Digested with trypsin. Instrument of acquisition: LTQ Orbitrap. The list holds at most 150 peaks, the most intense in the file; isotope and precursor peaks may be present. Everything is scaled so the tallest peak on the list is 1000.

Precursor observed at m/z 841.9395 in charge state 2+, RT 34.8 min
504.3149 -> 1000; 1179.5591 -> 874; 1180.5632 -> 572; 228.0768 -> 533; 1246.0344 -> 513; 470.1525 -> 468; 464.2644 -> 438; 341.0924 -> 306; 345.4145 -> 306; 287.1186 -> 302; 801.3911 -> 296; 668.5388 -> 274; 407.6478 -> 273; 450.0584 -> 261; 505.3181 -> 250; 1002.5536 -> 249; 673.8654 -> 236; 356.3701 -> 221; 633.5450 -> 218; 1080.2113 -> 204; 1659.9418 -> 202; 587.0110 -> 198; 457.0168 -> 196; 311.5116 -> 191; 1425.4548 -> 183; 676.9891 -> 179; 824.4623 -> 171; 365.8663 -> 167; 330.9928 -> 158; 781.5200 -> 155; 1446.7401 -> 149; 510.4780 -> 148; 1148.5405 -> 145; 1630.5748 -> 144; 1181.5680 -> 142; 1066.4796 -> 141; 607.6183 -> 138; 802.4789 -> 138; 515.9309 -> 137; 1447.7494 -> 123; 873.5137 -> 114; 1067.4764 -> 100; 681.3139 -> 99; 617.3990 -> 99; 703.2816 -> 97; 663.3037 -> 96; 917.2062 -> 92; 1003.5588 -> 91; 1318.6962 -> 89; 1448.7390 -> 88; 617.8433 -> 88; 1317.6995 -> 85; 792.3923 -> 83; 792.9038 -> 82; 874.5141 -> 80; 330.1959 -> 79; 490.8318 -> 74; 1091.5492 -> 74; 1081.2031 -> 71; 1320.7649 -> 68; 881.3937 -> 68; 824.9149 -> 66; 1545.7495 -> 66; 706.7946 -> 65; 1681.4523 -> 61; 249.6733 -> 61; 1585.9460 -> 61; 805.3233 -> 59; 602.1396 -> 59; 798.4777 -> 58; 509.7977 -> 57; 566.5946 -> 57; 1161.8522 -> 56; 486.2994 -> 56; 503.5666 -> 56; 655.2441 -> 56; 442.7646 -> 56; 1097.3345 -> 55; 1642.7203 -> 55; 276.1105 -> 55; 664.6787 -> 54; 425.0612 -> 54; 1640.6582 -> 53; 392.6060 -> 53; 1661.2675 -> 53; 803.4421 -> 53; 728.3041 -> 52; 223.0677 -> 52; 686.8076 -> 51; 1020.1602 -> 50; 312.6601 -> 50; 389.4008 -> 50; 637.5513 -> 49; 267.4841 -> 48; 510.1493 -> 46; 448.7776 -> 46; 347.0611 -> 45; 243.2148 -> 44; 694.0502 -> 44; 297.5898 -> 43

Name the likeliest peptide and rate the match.
VHEQ(deam)SVEANAIPLFK [95%]

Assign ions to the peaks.
ion	m/z
y4	504.3149
y4 iso1	505.3181
y5	617.3990
b6-H2O	663.3037
b6	681.3139
y7	802.4789
y8	873.5137
y8 iso1	874.5141
b8	881.3937
y9	1002.5536
y9 iso1	1003.5588
b10	1066.4796
b10 iso1	1067.4764
b11	1179.5591
b11 iso1	1180.5632
b11 iso2	1181.5680
y12	1317.6995
y12 iso1	1318.6962
y13	1446.7401
y13 iso1	1447.7494